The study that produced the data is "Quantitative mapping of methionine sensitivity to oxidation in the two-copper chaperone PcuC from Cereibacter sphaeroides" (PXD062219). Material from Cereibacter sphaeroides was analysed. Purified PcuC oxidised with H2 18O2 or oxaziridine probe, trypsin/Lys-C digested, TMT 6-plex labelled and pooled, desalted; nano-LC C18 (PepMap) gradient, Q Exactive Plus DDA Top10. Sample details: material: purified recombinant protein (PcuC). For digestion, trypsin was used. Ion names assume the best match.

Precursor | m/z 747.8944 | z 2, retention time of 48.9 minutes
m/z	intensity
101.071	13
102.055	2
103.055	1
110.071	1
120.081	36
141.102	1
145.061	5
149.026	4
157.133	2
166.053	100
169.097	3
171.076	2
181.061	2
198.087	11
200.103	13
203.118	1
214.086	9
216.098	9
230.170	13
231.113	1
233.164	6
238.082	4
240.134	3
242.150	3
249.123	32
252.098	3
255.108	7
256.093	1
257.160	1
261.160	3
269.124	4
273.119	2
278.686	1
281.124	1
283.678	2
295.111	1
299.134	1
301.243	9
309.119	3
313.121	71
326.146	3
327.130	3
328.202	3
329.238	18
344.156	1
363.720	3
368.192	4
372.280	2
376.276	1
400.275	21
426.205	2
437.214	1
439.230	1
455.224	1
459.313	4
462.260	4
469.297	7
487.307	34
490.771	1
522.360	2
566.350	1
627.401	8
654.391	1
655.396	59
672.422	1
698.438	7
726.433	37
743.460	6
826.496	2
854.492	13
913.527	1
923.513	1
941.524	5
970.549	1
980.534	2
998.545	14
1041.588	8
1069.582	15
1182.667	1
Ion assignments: y1 +M(ox) at 166.053 | y2 +F at 313.121 | y3 +I at 426.205 | b1 +(tmt)-V at 329.238 | b2 +A at 400.275 | b3 +S at 487.307 | b5 +PA at 655.396 | b6 +A at 726.433 | b7 +Q at 854.492 | b8 +S at 941.524 | b9 +G at 998.545 | b10 +A at 1069.582 | b11 +I at 1182.667 | y1-CH4SO at 102.055 | y2-CH4SO at 249.123 | y2-H2O at 295.111 | b3-H2O at 469.297 | b4-H2O at 566.350 | b8-H2O at 923.513 | b9-H2O at 980.534 | a1 at 301.243 | a2 at 372.280 | a3 at 459.313 | a5 at 627.401 | a6 at 698.438 | a7 at 826.496 | a8 at 913.527 | a9 at 970.549 | a10 at 1041.588 | int PA-CO at 141.102 | int SG at 145.061 | int PA at 169.097 | int QS-H2O at 198.087 | int AQ at 200.103 | int QS at 216.098 | int IF-CO at 233.164 | int PAA at 240.134 | int GAI at 242.150 | int QSG-H2O at 255.108 | int IF at 261.160 | int QSG at 273.119 | int AQSG at 344.156 | int PAAQ at 368.192 | int PAAQS at 455.224 | immonium Q at 101.071 | immonium F at 120.081 | whole tag at 230.170
Hits:
  (tmt)-VASPAAQSGAIFM(ox) (prob. 0.99)
Elemental formula: C63[13C]4H108N15[15N]O20S
Protein match: Copper chaperone PCu(A)C (D1114_16400, A0AAX1UHT2)
Position in protein: 34-46
Protein's organism: Cereibacter sphaeroides
Precursor neutral mass: 1493.774 Da